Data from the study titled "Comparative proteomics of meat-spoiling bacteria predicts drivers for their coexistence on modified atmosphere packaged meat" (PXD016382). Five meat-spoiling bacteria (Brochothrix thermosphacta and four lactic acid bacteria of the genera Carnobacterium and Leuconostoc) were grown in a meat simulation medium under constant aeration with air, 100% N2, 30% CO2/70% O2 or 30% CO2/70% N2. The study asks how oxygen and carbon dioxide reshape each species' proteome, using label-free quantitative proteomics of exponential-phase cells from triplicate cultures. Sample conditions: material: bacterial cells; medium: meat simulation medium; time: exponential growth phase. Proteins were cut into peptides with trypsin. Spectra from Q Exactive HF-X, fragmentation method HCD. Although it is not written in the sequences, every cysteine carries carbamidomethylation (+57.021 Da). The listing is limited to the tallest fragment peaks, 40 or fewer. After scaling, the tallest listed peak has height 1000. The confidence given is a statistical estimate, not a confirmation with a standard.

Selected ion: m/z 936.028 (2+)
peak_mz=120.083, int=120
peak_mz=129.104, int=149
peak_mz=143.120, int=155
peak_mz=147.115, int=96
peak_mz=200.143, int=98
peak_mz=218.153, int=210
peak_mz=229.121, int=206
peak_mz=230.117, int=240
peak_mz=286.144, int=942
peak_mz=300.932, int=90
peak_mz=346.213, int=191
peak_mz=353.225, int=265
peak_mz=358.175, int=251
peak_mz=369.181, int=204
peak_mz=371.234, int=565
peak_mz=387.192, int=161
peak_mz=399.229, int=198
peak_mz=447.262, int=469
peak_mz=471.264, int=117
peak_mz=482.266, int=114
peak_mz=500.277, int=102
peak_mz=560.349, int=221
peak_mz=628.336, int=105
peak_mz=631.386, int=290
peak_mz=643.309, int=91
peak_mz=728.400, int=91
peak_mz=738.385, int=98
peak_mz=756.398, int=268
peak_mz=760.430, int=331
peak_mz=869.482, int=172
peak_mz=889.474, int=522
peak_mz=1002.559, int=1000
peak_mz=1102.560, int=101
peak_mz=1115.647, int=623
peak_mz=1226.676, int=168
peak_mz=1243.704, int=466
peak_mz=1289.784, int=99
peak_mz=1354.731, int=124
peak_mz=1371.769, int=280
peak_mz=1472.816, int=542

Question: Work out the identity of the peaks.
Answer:
m/z 129.10: y1-H2O
m/z 147.12: y1
m/z 200.14: y2-H2O
m/z 218.15: y2
m/z 229.12: b2
m/z 230.12: int TQ
m/z 286.14: b3
m/z 346.21: y3
m/z 358.18: int TQQ
m/z 371.23: a4
m/z 387.19: int DGIT
m/z 399.23: b4
m/z 447.26: y4
m/z 471.26: int ITQQ
m/z 482.27: b5-H2O
m/z 500.28: b5
m/z 560.35: y5
m/z 628.34: b6
m/z 631.39: y6
m/z 728.40: y13-NH3++
m/z 738.39: b7-H2O
m/z 756.40: b7
m/z 760.43: y7
m/z 869.48: b8
m/z 889.47: y8
m/z 1002.56: y9
m/z 1115.65: y10
m/z 1226.68: y11-NH3
m/z 1243.70: y11
m/z 1354.73: y12-NH3
m/z 1371.77: y12
m/z 1472.82: y13

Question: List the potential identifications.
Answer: {"IDGITQQILEEALTQAK": "90%"}

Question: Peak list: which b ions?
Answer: b2, b3, b4, b5, b6, b7 and b8.

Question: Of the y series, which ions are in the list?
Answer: y1, y2, y3, y4, y5, y6, y7, y8, y9, y10, y11, y12 and y13.